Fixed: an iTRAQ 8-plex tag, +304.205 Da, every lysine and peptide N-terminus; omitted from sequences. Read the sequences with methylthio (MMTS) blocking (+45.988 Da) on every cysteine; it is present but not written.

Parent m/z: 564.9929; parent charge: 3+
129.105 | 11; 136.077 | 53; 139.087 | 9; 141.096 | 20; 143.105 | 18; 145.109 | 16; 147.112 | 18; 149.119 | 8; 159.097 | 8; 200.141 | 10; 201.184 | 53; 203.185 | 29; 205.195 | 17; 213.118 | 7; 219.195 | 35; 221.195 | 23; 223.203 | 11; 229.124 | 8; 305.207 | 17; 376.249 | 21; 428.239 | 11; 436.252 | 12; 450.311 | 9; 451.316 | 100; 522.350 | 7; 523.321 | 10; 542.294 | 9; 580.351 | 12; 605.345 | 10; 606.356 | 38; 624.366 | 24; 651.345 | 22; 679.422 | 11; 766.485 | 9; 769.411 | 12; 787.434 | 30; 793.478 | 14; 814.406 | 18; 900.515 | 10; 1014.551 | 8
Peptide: AFTYINLDK (very high, 99%)
Modified residues: only the fixed ones
Molecular formula: C65[13C]14H125N17[15N]2O21
Theoretical neutral mass: 1691.9708 Da
Explained intensity: 43%
Cleavages seen: 7 of 8
Source protein: Transferrin receptor protein 1 (TFRC, P02786)
Position in protein: 478-486
Precursor neutral mass: 1691.957 Da
Residues the ladder does not order: L7-D8
Explained peaks: 136.077: imm(Y); 376.249: b_1; 451.316: y_1; 523.321: b_2; 606.356: b_3-H2O; 624.366: b_3; 679.422: y_3; 769.411: b_4-H2O; 787.434: b_4; 793.478: y_4; 900.515: b_5; 1014.551: b_6

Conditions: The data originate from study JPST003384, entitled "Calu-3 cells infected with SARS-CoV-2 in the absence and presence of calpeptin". Taxon: Homo sapiens. Experimental condition: strain: Calu-3; material: cells. Digest: trypsin. Instrument: TripleTOF 5600.